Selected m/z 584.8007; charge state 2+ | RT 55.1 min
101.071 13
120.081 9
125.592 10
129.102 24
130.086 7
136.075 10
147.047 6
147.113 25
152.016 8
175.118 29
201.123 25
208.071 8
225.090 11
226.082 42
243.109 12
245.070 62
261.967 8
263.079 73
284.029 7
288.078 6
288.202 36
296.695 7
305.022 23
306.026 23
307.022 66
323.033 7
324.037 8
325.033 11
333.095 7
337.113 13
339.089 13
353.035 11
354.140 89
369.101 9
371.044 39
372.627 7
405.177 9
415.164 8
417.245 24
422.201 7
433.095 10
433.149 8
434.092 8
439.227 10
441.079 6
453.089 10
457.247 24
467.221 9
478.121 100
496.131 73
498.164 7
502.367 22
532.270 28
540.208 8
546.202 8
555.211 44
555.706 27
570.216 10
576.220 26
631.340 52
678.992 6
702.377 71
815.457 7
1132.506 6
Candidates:
1. [Gln->pyro-Glu]-QNQIAVDEIR	99%
Modified residues: cyclisation to pyroglutamate on the N-terminus; Elemental formula: C49H81N15O18; Calculated mass: 1167.5884 Da; Precursor mass error: -1.3 ppm; Bonds covered: 8 of 9; Protein match: Myeloperoxidase (MPO, P05164); Location: 560-569; Taxon: Homo sapiens; Residues whose order the peaks leave open: Q1-N2
Matched peaks:
101.071 13 imm(Q)
120.081 9 ?
125.592 10 ?
129.102 24 ?
130.086 7 ?
136.075 10 ?
147.047 6 ?
147.113 25 ?
152.016 8 ?
175.118 29 y1
201.123 25 ?
208.071 8 b2-H2O
225.090 11 ?
226.082 42 b2
243.109 12 ?
245.070 62 ?
261.967 8 ?
263.079 73 ?
284.029 7 ?
288.078 6 ?
288.202 36 y2
296.695 7 ?
305.022 23 ?
306.026 23 ?
307.022 66 ?
323.033 7 ?
324.037 8 ?
325.033 11 ?
333.095 7 ?
337.113 13 b3-NH3
339.089 13 ?
353.035 11 ?
354.140 89 b3
369.101 9 ?
371.044 39 ?
372.627 7 ?
405.177 9 ?
415.164 8 ?
417.245 24 y3
422.201 7 ?
433.095 10 ?
433.149 8 ?
434.092 8 ?
439.227 10 a4
441.079 6 ?
453.089 10 ?
457.247 24 ?
467.221 9 b4
478.121 100 ?
496.131 73 ?
498.164 7 ?
502.367 22 ?
532.270 28 y4
540.208 8 ?
546.202 8 ?
555.211 44 ?
555.706 27 ?
570.216 10 ?
576.220 26 ?
631.340 52 y5
678.992 6 ?
702.377 71 y6
815.457 7 y7
1132.506 6 ?

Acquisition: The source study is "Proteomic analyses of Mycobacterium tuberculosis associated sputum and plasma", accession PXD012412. The study covers Mycobacterium tuberculosis and Homo sapiens. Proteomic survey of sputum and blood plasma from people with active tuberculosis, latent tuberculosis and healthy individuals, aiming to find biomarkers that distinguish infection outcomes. Experimental condition: extract: FASP tryptic digest. The proteins underwent trypsin digestion. Spectra were recorded on Q Exactive using HCD fragmentation.